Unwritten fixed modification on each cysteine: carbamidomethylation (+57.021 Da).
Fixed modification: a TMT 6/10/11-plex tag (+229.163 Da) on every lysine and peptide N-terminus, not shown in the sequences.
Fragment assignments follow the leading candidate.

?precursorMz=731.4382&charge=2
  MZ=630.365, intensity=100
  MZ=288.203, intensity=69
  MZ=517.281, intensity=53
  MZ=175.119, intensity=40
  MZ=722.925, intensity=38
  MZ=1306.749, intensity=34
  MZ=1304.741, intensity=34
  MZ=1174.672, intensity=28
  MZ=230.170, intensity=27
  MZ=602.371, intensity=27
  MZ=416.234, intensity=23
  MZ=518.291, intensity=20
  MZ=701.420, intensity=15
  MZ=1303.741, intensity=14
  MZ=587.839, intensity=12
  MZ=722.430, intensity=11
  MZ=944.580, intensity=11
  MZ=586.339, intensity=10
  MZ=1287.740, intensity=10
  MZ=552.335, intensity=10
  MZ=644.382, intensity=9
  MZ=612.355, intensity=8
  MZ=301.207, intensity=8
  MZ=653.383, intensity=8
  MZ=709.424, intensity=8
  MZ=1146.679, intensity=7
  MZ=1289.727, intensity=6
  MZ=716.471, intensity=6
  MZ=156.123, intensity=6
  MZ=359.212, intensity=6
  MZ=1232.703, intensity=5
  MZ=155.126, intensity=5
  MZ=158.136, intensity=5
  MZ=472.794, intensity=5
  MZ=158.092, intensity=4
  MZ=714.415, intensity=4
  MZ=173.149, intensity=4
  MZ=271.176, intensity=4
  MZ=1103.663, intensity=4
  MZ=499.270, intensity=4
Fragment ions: 175.119 -> y1 +R; 288.203 -> y2 +L; 518.291 -> y4 +TE; 1103.663 -> y7 +KVE; 552.335 -> y7++; 359.212 -> b1 +E; 716.471 -> b2 +K; 944.580 -> b4 +VE; 472.794 -> b4++; 1174.672 -> b6 +TE; 587.839 -> b6++; 644.382 -> b7++ +L; 158.092 -> y1-NH3; 271.176 -> y2-NH3; 1146.679 -> a6; 722.430 -> prec-H2O++; 722.925 -> prec-NH3++; 230.170 -> whole tag
Ranked matches:
1. EKVETELR, probability 95%
Modifications: only the fixed ones | Bonds covered: 5 of 7 | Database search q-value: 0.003 | Precursor neutral mass: 1460.862 Da

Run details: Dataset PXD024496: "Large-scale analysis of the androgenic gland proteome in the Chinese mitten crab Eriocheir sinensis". The sample was prepared from Eriocheir sinensis. Conditions of this sample: material: androgenic gland. Proteolytic enzyme: trypsin. Fragmentation was carried out by HCD, with Q Exactive HF as the instrument.